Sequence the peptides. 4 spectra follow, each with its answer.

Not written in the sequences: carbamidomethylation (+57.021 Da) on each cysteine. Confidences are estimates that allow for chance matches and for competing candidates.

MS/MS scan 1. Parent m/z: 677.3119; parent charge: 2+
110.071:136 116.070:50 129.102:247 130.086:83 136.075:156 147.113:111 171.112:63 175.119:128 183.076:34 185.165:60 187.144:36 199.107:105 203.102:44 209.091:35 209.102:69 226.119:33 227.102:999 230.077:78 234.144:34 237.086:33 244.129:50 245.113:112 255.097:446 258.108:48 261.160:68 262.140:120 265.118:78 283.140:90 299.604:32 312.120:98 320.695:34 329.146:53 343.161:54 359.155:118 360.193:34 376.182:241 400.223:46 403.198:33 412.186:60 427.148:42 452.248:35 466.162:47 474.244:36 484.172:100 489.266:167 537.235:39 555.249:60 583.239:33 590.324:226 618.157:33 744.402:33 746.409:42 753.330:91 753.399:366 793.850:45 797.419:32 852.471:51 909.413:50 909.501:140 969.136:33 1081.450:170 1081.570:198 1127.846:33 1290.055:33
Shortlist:
- (ac)-TEGDGVYTLNDK, 0.90
Bond coverage: 4 of 11
Observed mass: 1352.609 Da
Ions assigned: 255.097: b2-H2O, 129.102: y1-H2O, 376.182: y3, 489.266: y4, 136.075: Y immonium, 262.140: y2, 359.155: y3-NH3, 245.113: a2, 147.113: y1, 484.172: b5-H2O, 312.120: b3-H2O, 130.086: y1-NH3, 230.077: internal GDG, 343.161: internal LND, 329.146: internal GDGV, 116.070: a1, 244.129: y2-H2O, 427.148: b4-H2O, 583.239: b6-H2O

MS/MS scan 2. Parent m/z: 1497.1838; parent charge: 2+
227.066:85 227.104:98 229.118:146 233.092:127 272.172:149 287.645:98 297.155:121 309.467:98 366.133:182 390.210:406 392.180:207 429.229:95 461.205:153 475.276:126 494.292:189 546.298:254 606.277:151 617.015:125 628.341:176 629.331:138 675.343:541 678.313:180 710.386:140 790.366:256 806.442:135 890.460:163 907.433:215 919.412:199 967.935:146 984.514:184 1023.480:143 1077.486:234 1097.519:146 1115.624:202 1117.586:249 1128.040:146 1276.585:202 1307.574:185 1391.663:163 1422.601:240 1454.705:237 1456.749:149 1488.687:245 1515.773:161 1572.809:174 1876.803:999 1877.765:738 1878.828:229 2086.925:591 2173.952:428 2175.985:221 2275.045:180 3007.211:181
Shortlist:
- VLDN(deam)YLTSPLPEEVDETSAEDEGVSQR, 0.99
Bond coverage: 13 of 26
Taxon: Homo sapiens
Observed mass: 2992.353 Da
Ions assigned: 1876.803: y17, 2086.925: y19, 675.343: y6, 2173.952: y20, 390.210: y3, 790.366: y7, 546.298: y5, 1117.586: b10, 1488.687: prec-NH3++, 1422.601: y13, 1454.705: b13-H2O, 1077.486: y10, 907.433: b8, 392.180: internal N(deam)YL, 919.412: y8, 1307.574: y12, 2275.045: y21, 606.277: b5, 229.118: internal LD, 227.104: internal PE

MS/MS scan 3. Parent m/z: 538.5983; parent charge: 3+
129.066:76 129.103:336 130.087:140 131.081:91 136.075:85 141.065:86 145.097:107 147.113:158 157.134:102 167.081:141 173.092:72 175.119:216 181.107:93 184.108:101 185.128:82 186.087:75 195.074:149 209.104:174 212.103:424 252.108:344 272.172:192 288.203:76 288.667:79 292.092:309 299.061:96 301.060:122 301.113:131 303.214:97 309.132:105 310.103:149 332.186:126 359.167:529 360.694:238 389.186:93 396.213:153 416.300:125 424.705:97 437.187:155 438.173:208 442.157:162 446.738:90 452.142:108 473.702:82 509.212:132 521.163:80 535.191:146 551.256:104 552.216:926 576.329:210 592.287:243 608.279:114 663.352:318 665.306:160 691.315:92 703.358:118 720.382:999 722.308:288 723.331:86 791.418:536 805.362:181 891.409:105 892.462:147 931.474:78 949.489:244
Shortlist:
- (carb)-AHGQDLGTAGSCLRK, 0.99
Bond coverage: 13 of 14
Taxon: Homo sapiens
Observed mass: 1612.773 Da
Ions assigned: 720.382: y6, 552.216: b5, 791.418: y7, 252.108: b2, 129.103: y1-H2O, 663.352: y5, 949.489: y9, 360.694: y6++, 576.329: y4, 438.173: internal HGQD, 805.362: b8-H2O, 665.306: b6, 147.113: y1, 437.187: b4, 396.213: y7++, 892.462: y8, 535.191: b5-NH3, 130.087: y1-NH3, 301.113: internal GQD, 332.186: y5++, 416.300: y3, 703.358: y6-NH3, 145.097: internal TA-CO, 309.132: b3, 303.214: y2, 446.738: y8++, 288.667: y4++, 931.474: y9-H2O, 129.066: internal AG, 186.087: internal GQ, 173.092: internal TA

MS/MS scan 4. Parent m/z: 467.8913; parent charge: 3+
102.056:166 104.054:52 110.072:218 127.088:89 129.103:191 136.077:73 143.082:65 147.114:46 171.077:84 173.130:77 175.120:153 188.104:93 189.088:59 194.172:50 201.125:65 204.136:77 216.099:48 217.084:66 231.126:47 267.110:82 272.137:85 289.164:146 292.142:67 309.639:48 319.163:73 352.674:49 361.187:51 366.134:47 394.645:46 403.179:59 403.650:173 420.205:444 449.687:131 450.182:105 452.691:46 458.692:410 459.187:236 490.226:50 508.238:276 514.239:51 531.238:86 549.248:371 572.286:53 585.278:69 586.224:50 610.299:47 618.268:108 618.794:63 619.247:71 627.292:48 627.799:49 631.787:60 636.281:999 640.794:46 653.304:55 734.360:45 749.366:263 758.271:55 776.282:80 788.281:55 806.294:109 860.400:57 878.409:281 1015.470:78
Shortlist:
- (carb)-NTKHEISEMNR, 0.99
Bond coverage: 9 of 10
Taxon: Homo sapiens
Observed mass: 1400.652 Da
Ions assigned: 636.281: y5, 420.205: y3, 549.248: y4, 878.409: y7, 508.238: y8++, 749.366: y6, 110.072: H immonium, 102.056: E immonium, 175.120: y1, 289.164: y2, 618.268: y5-H2O, 531.238: y4-H2O, 272.137: y2-NH3, 267.110: internal HE, 1015.470: y8, 173.130: internal IS-CO, 217.084: internal SE, 201.125: internal IS, 189.088: internal SE-CO, 403.179: y3-NH3, 860.400: y7-H2O, 653.304: b5, 572.286: y9++, 104.054: M immonium, 309.639: y5-H2O++

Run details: Species of origin: Homo sapiens. The protease used was trypsin. The experiment used HCD for fragmentation.